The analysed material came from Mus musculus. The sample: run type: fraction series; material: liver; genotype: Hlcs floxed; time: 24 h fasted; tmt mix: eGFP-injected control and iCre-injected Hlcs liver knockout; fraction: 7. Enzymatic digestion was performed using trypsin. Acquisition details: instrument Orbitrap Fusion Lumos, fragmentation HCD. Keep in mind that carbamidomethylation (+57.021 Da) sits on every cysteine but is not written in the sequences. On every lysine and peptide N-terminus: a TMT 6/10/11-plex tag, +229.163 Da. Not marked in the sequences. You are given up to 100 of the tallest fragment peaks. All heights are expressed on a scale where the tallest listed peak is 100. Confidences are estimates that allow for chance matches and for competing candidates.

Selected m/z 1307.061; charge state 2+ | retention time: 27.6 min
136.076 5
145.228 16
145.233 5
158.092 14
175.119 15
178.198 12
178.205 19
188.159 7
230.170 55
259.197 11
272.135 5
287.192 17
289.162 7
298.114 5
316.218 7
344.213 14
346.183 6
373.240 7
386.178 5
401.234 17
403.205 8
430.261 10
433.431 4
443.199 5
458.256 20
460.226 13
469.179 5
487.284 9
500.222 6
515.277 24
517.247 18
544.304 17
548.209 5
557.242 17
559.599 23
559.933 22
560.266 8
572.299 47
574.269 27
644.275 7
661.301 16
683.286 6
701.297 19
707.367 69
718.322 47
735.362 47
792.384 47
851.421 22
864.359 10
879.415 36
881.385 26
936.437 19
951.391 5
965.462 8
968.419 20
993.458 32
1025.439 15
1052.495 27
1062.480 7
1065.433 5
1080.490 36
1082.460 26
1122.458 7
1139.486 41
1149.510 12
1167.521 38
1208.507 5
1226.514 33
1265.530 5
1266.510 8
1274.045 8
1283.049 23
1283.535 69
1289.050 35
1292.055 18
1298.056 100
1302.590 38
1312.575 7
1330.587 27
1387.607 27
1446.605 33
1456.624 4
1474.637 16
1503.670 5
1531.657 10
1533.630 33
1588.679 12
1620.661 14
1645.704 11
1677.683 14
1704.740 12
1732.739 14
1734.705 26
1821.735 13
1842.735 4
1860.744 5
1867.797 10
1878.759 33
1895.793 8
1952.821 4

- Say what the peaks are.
  175.119 -> y1 +R, 289.162 -> y3 +GG, 346.183 -> y4 +G, 403.205 -> y5 +G, 460.226 -> y6 +G, 517.247 -> y7 +G, 574.269 -> y8 +G, 661.301 -> y9 +S, 718.322 -> y10 +G, 881.385 -> y11 +Y, 968.419 -> y12 +S, 1025.439 -> y13 +G, 1082.460 -> y14 +G, 1139.486 -> y15 +G, 1226.514 -> y16 +S, 1283.535 -> y17 +G, 1446.605 -> y18 +Y, 1533.630 -> y19 +S, 1620.661 -> y20 +S, 1677.683 -> y21 +G, 1734.705 -> y22 +G, 1821.735 -> y23 +S, 1878.759 -> y24 +G, 287.192 -> b1 +G, 344.213 -> b2 +G, 401.234 -> b3 +G, 458.256 -> b4 +G, 515.277 -> b5 +G, 572.299 -> b6 +G, 735.362 -> b7 +Y, 792.384 -> b8 +G, 879.415 -> b9 +S, 936.437 -> b10 +G, 993.458 -> b11 +G, 1080.490 -> b12 +S, 1167.521 -> b13 +S, 1330.587 -> b14 +Y, 1387.607 -> b15 +G, 1474.637 -> b16 +S, 1531.657 -> b17 +G, 1588.679 -> b18 +G, 1645.704 -> b19 +G, 1732.739 -> b20 +S, 1895.793 -> b21 +Y, 1952.821 -> b22 +G, 158.092 -> y1-NH3, 272.135 -> y3-NH3, 386.178 -> y5-NH3, 443.199 -> y6-NH3, 500.222 -> y7-NH3, 557.242 -> y8-NH3, 644.275 -> y9-NH3, 701.297 -> y10-NH3, 864.359 -> y11-NH3, 951.391 -> y12-NH3, 1065.433 -> y14-NH3, 1122.458 -> y15-NH3, 1208.507 -> y16-H2O, 1265.530 -> y17-H2O, 1266.510 -> y17-NH3, 1860.744 -> y24-H2O, 1062.480 -> b12-H2O, 1149.510 -> b13-H2O, 1312.575 -> b14-H2O, 1456.624 -> b16-H2O, 259.197 -> a1, 316.218 -> a2, 373.240 -> a3, 430.261 -> a4, 487.284 -> a5, 544.304 -> a6, 707.367 -> a7, 851.421 -> a9, 965.462 -> a11, 1052.495 -> a12, 1302.590 -> a14, 1503.670 -> a17, 1704.740 -> a20, 1867.797 -> a21, 1298.056 -> prec-H2O++, 136.076 -> imm. Y, 230.170 -> tag ion

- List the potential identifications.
  - GGGGGGYGSGGSSYGSGGGSYGSGGGGGGGR	confident